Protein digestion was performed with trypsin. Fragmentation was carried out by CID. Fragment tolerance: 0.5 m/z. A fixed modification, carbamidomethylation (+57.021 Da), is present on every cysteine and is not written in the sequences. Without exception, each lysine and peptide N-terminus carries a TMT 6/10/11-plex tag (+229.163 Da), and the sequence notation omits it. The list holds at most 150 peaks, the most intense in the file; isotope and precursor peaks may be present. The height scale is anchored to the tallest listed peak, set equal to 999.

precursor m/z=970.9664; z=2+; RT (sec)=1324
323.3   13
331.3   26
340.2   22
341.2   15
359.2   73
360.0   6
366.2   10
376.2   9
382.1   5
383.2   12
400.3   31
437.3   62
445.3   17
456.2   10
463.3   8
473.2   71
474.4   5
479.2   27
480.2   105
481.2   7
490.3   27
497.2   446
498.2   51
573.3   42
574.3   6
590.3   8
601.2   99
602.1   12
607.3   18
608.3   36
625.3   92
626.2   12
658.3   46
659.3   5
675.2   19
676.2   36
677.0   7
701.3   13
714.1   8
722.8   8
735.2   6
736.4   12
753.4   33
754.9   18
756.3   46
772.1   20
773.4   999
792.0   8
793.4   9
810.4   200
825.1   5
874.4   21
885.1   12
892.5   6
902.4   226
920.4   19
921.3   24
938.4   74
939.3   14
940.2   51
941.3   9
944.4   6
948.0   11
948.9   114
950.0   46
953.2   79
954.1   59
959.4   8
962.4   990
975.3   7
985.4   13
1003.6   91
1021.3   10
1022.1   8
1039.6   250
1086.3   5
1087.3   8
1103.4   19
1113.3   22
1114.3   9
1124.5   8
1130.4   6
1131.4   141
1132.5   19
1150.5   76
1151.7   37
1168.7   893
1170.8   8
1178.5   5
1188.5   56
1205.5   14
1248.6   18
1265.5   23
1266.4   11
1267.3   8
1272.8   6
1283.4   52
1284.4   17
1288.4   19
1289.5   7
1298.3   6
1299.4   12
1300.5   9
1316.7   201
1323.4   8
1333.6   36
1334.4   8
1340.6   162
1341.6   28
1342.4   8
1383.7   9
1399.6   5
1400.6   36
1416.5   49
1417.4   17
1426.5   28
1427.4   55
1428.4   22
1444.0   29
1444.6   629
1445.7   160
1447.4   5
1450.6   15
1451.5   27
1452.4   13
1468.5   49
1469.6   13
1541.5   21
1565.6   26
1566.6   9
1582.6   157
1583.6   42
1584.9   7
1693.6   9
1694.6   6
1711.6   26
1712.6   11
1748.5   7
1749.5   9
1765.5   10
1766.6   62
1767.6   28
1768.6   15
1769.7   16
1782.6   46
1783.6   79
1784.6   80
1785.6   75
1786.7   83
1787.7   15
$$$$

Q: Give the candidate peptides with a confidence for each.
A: ENQGDETQGQQPPQR, probability 99%

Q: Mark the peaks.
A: 773.4 is b5 | 962.4 is precursor-H2O²⁺ | 1168.7 is y10 | 1444.6 is b11 | 497.2 is y4 | 1039.6 is y9 | 902.4 is b6 | 1316.7 is b10 | 810.4 is y7 | 1340.6 is y12 | 1445.7 is b11 M+1 | 1582.6 is y14 | 1131.4 is b8 | 480.2 is y4-NH3 | 601.2 is b3 | 625.3 is y5 | 1003.6 is b7 | 1150.5 is y10-H2O | 938.4 is y8 | 359.2 is b1 | 473.2 is b2 | 1766.6 is b14 | 1188.5 is b9 | 1283.4 is y11 | 498.2 is y4 M+1 | 1468.5 is y13 | 756.3 is b5-NH3 | 658.3 is b4 | 573.3 is a3 | 1583.6 is y14 M+1 | 1151.7 is y10-H2O M+1 | 608.3 is y5-NH3 | 753.4 is y6 | 400.3 is y3 | 1426.5 is b11-H2O | 1767.6 is b14 M+1 | 1341.6 is y12 M+1 | 479.2 is y4-H2O | 331.3 is a1 | 1265.5 is y11-H2O | 1113.3 is b8-H2O | 1541.5 is b12 | 874.4 is a6 | 1132.5 is b8 M+1 | 1284.4 is y11 M+1 | 939.3 is y8 M+1 | 1469.6 is y13 M+1 | 602.1 is b3 M+1 | 626.2 is y5 M+1 | 1266.4 is y11-H2O M+1 | 1114.3 is b8-H2O M+1 | 481.2 is y4-NH3 M+1 | 474.4 is b2 M+1 | 659.3 is b4 M+1